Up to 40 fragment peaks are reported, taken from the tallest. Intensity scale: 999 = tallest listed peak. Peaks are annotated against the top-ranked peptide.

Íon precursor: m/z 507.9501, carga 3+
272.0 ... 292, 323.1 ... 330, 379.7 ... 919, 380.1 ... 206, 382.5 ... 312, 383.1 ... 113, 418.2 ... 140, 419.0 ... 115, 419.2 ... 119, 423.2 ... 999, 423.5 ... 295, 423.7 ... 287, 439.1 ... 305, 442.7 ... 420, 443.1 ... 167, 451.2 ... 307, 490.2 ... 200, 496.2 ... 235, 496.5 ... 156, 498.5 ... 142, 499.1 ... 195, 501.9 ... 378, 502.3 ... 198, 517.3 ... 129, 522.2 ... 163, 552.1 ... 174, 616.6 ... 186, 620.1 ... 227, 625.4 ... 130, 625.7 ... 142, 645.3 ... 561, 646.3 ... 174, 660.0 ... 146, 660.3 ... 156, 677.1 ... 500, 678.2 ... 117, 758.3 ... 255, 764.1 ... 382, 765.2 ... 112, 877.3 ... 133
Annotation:
423.2	b5++
645.3	b3
677.1	y6
442.7	b6-H2O++
764.1	y7
501.9	p-H2O+++
382.5	y7++
439.1	y8++
272.0	y2
758.3	b4
620.1	y5
646.3	b3 iso1
552.1	b8++
625.7	b9++
418.2	b1
877.3	y8
517.3	b2
678.2	y6 iso1
765.2	y7 iso1
Suggested sequence: [TMTpro]-IVQISGNSM[Oxidation]PR
Probability correct: 99%
Mods: a TMTpro tag on the N-terminus and oxidation on M9; Molecular formula: C58[13C]7H113N17[15N]2O20S; Calculated mass: 1520.8306 Da; Precursor mass error: -1.4 ppm; Bond coverage: 8 of 10; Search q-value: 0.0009; Source protein: SAFB-like transcription modulator (SLTM, Q9NWH9); Residues: 1007-1017; Neutral mass: 1520.828 Da; Order not fixed by the main ion series: N7-S8, P10-R11

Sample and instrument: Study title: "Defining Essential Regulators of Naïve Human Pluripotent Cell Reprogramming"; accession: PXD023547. Sample: Homo sapiens. Experimental condition: material: pluripotent stem cell chromatin; extract: anti-PCGF3+5 chromatin immunoprecipitation (RIME). Protease: trypsin. Instrument and fragmentation method: Orbitrap Fusion Lumos, CID. Low-resolution MS/MS; allow 0.5 m/z on fragment masses.